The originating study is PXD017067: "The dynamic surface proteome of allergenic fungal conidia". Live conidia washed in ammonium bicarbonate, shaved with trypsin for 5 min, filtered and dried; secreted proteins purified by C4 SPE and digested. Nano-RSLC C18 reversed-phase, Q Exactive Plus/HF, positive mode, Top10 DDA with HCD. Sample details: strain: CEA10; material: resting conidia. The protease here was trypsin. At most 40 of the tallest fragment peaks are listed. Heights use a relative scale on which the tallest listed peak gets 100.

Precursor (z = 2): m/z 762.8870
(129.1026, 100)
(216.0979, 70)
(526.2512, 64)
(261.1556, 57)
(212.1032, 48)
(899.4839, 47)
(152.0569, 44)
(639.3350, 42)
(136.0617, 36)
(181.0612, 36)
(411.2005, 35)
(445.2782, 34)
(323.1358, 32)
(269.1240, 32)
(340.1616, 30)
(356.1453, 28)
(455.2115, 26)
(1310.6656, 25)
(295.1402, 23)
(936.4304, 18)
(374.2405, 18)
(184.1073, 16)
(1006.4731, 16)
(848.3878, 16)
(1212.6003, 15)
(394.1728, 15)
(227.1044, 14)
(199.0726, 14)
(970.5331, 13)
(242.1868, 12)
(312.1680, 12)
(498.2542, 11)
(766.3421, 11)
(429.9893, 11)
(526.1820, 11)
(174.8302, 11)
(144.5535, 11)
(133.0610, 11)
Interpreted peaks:
133.06  y1
199.07  b2-NH3
216.10  b2
261.16  y2
269.12  int. PNG
295.14  b3-H2O
340.16  int. QPN
356.15  int. PEE
374.24  y3
411.20  int. PNGAA
445.28  y4
455.21  int. PEEV
526.25  int. PEEVA
639.34  int. PEEVAI
899.48  y8
Ranked matches:
1. SQPNGAAPEEVAIKN 0.99
Modified residues: none
Elemental formula: C64H105N19O24
Calculated monoisotopic mass: 1523.7580 Da
Explained intensity: 50%
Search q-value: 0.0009
Protein match: Methylenetetrahydrofolate reductase, putative (AFUA_2G11300, Q4X140)
Position in protein: 601-615
Measured neutral mass: 1523.759 Da